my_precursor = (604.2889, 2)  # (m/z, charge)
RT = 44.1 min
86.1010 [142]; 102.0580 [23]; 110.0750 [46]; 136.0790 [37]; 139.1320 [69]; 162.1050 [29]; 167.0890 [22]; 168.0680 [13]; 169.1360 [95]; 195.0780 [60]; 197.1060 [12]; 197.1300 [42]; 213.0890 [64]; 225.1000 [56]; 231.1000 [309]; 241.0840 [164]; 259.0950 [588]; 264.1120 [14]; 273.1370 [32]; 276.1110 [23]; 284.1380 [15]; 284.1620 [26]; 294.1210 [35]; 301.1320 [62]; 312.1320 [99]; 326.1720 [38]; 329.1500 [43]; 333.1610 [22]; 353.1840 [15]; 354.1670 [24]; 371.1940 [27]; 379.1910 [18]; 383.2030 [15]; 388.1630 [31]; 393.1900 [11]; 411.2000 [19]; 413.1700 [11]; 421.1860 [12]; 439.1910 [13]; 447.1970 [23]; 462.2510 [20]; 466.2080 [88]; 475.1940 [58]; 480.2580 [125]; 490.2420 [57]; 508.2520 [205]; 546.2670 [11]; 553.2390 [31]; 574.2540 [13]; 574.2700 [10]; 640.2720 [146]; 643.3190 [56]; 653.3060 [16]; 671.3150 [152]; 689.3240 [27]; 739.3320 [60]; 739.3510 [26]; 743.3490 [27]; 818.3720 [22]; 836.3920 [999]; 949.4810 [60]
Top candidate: EEIPVSSHYF - firm
Elemental formula: C56H78N12O18
Mass error: +6.2 ppm
Share of listed intensity explained: 73%
Bond coverage: 7 of 9
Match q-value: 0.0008
Protein match: RecQ-like DNA helicase BLM (BLM, P54132)
Species: Homo sapiens
Order not shown by the fragments: Y9-F10
What each peak is: PV internal (197.13); SH internal (225.10); a2 (231.10); b2-H2O (241.08); b2 (259.10); PVS internal (284.16); SSH-H2O internal (294.12); HY internal (301.13); SSH internal (312.13); y2 (329.15); b3-H2O (354.17); PVSS internal (371.19); SHY internal (388.16); VSSH internal (411.20); y3 (466.21); SSHY internal (475.19); PVSSH internal (508.25); y4 (553.24); y5 (640.27); PVSSHY internal (671.32); y6 (739.33); y7-H2O (818.37); y7 (836.39); y8 (949.48)

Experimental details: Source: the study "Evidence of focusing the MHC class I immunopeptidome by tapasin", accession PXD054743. The sample was sourced from Homo sapiens. The study asks whether the peptide-editing chaperone tapasin focuses the MHC class I peptide repertoire toward high-affinity ligands. MHC class I peptides were eluted from 721.220 cells engineered to express tapasin and one of three closely related allomorphs: HLA-B*44:02 (tapasin dependent), HLA-B*44:05 (tapasin independent) or HLA-B*44:05 W147A (tapasin dependent). The peptides of each line were fractionated into pools and analysed by mass spectrometry. The peptides went into the measurement without being digested by a protease. For these measurements the instrument was TripleTOF 5600.